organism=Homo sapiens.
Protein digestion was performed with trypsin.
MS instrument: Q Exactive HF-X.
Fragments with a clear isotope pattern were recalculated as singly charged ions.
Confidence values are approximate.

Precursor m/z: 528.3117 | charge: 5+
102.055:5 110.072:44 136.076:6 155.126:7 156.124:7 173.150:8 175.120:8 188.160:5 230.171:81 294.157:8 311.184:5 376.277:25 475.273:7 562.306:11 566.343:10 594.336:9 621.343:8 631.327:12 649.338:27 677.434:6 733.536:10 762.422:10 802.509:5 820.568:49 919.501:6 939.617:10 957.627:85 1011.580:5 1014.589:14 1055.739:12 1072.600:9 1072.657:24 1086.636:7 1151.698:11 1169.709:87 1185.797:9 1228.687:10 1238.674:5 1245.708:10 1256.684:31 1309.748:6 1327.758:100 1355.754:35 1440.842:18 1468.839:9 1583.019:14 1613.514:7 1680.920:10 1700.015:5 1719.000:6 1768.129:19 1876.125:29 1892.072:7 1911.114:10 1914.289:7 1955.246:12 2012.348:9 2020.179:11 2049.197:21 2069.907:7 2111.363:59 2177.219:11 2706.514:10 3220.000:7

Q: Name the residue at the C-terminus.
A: Lysine [K].

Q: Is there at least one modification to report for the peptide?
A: Yes, this peptide carries a TMT 6/10/11-plex tag on the N-terminus, a TMT 6/10/11-plex tag on K18 and a TMT 6/10/11-plex tag on K19.

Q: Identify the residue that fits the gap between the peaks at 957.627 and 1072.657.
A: Difference 115.030, in line with aspartate (D) (residue mass 115.027).

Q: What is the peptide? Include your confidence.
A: [TMT6plex]-TGSSSLPGRPSVIPDHSK[TMT6plex]K[TMT6plex]
Est. probability: 99%

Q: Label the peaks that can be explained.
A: imm(H) = 110.07, intact tag = 230.17, internal-PGR = 311.18, y1 = 376.28, b3 = 475.27, b4 = 562.31, internal-PGRPSV = 594.34, a5 = 621.34, b5-H2O = 631.33, b5 = 649.34, y2 = 733.54, b6 = 762.42, y3 = 820.57, y4-H2O = 939.62, y4 = 957.63, b9 = 1072.60, y5 = 1072.66, y6-H2O = 1151.70, y6 = 1169.71, a11 = 1228.69, b11-H2O = 1238.67, b11 = 1256.68, a12 = 1327.76, b12 = 1355.75, a13 = 1440.84, b13 = 1468.84, b15 = 1680.92, y13 = 1876.13

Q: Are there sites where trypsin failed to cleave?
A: Missed cleavage count: 1; located after K18.

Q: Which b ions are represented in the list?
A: b3, b4, b5, b6, b9, b11, b12, b13 and b15.

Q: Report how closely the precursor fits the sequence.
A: The theoretical m/z is 528.3116, which gives an error of +0.1 ppm.